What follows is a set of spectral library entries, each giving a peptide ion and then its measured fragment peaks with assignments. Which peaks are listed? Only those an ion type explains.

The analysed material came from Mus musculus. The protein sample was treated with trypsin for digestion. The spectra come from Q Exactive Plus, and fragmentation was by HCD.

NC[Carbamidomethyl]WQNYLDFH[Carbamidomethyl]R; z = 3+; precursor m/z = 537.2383
m/z 136.08 | int 100 | annotation imm Y
m/z 159.09 | int 98 | annotation imm W
m/z 631.29 | int 84 | annotation y_4
m/z 516.27 | int 76 | annotation y_3
m/z 120.08 | int 60 | annotation imm F
m/z 175.12 | int 58 | annotation y_1
m/z 744.38 | int 58 | annotation y_5
m/z 566.76 | int 39 | annotation y_8-17^2+
m/z 1021.48 | int 34 | annotation y_7
m/z 369.20 | int 26 | annotation y_2
m/z 275.08 | int 25 | annotation b_2
m/z 907.44 | int 25 | annotation y_6
m/z 258.64 | int 17 | annotation y_3^2+
m/z 133.04 | int 15 | annotation imm C(cam)
Match confidence: 0.90

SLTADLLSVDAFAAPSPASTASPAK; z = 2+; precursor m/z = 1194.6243
m/z 1013.52 | int 100 | annotation y_11
m/z 1084.56 | int 48 | annotation y_12
m/z 1155.60 | int 41 | annotation y_13
m/z 1488.73 | int 34 | annotation y_16
m/z 1674.83 | int 25 | annotation y_18
m/z 829.44 | int 23 | annotation y_9
m/z 1302.67 | int 23 | annotation y_14
m/z 583.31 | int 23 | annotation b_6-18
m/z 470.22 | int 19 | annotation b_5-18
m/z 1373.70 | int 19 | annotation y_15
m/z 601.32 | int 14 | annotation b_6
m/z 1587.79 | int 13 | annotation y_17
m/z 488.23 | int 11 | annotation b_5
m/z 315.20 | int 10 | annotation y_3
m/z 696.39 | int 9 | annotation b_7-18
m/z 402.24 | int 9 | annotation y_4
m/z 1787.93 | int 8 | annotation y_19
m/z 714.40 | int 8 | annotation b_7
m/z 995.51 | int 8 | annotation y_11-18
m/z 661.35 | int 8 | annotation y_7
m/z 783.43 | int 7 | annotation b_8-18
m/z 288.12 | int 7 | annotation int. TAD
m/z 401.20 | int 6 | annotation int. LTAD
m/z 916.47 | int 6 | annotation y_10
m/z 882.49 | int 6 | annotation b_9-18
m/z 574.32 | int 6 | annotation y_6
m/z 801.43 | int 5 | annotation b_8
m/z 515.25 | int 5 | annotation int. PASTAS
m/z 201.12 | int 4 | annotation b_2
Match confidence: 0.99

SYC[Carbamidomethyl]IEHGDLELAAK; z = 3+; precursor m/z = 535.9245
m/z 223.11 | int 100 | annotation a_2
m/z 136.08 | int 43 | annotation imm Y
m/z 147.11 | int 30 | annotation y_1
m/z 129.10 | int 24 | annotation y_1-18
m/z 246.13 | int 23 | annotation int. C[Carbamidomethyl]I-28
m/z 130.09 | int 17 | annotation y_1-17
m/z 678.33 | int 16 | annotation y_12^2+
m/z 218.15 | int 15 | annotation y_2
m/z 816.44 | int 14 | annotation y_8
m/z 477.26 | int 13 | annotation y_9^2+
m/z 201.12 | int 10 | annotation y_2-17
m/z 133.04 | int 10 | annotation imm C(cam)
m/z 953.50 | int 9 | annotation y_9
m/z 289.19 | int 8 | annotation y_3
m/z 274.12 | int 7 | annotation int. C[Carbamidomethyl]I
m/z 402.27 | int 6 | annotation y_4
m/z 200.14 | int 6 | annotation y_2-18
m/z 251.10 | int 6 | annotation b_2
Match confidence: 0.99

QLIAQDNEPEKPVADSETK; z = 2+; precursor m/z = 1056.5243
m/z 1048.01 | int 100 | annotation p-17^2+
m/z 846.42 | int 97 | annotation y_8
m/z 1200.61 | int 97 | annotation y_11
m/z 1047.52 | int 39 | annotation p-18^2+
m/z 242.15 | int 39 | annotation b_2
m/z 464.23 | int 36 | annotation y_4
m/z 1757.82 | int 35 | annotation y_16
m/z 248.16 | int 31 | annotation y_2
m/z 355.23 | int 30 | annotation b_3
m/z 1558.72 | int 29 | annotation y_14
m/z 214.15 | int 29 | annotation a_2
m/z 895.41 | int 27 | annotation b_8-17
m/z 650.30 | int 27 | annotation y_6
m/z 338.21 | int 25 | annotation b_3-17
m/z 974.51 | int 25 | annotation y_9
m/z 1443.71 | int 23 | annotation y_13
m/z 879.42 | int 22 | annotation y_16^2+
m/z 992.49 | int 18 | annotation y_18^2+
m/z 935.95 | int 17 | annotation y_17^2+
m/z 579.26 | int 16 | annotation y_5
m/z 355.20 | int 15 | annotation int. PEK
m/z 197.13 | int 13 | annotation int. PV
m/z 409.24 | int 13 | annotation b_4-17
m/z 1669.75 | int 13 | annotation y_15-17
m/z 894.43 | int 13 | annotation b_8-18
m/z 912.44 | int 13 | annotation b_8
m/z 426.27 | int 12 | annotation b_4
m/z 722.35 | int 12 | annotation y_13^2+
m/z 147.11 | int 12 | annotation y_1
m/z 224.14 | int 11 | annotation b_2-18
Match confidence: 0.99